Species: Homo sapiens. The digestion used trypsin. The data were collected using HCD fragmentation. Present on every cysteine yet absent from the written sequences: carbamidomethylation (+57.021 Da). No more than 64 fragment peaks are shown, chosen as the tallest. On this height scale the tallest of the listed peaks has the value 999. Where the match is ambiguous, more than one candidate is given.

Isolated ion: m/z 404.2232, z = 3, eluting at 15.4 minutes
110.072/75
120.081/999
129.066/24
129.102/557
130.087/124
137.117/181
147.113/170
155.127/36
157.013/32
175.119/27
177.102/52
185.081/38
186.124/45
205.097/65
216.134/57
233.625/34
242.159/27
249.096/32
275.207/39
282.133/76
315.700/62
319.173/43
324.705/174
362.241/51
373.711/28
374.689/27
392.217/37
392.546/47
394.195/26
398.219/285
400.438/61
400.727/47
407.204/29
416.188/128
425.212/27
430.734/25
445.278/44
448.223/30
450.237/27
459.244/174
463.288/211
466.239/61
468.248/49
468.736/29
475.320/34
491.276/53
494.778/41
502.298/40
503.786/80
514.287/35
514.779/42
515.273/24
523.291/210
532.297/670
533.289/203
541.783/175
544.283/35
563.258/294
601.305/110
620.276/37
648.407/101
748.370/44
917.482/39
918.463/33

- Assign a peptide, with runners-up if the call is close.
  FGSRN(deam)GKTSKK [firm, 99%]

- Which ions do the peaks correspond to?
  120.081 imm. F, 129.102 y1-H2O, 130.087 y1-NH3, 147.113 y1, 177.102 a2, 186.124 internal-GK, 205.097 b2, 216.134 internal-SK, 275.207 y2, 282.133 b5++, 315.700 y6-H2O++, 324.705 y6++, 362.241 y3, 373.711 y7-NH3++, 374.689 b7++, 398.219 p-H2O+++, 416.188 internal-GSRN(deam), 425.212 b8++, 445.278 y4-H2O, 448.223 b4, 463.288 y4, 468.736 b9++, 494.778 y9-H2O++, 503.786 y9++, 523.291 y10-H2O++, 532.297 y10++, 563.258 b5, 620.276 b6, 648.407 y6, 748.370 b7

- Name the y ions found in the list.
  y1, y2, y3, y4, y6, y9 and y10.

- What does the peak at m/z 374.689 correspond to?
  m/z 374.689 is b7++: the first 7 residues (FGSRNGK), charge 2+.

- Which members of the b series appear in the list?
  b2, b4, b5, b6, b7, b8 and b9.

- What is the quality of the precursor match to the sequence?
  The deviation from the calculated m/z of 404.2228 is +1.0 ppm.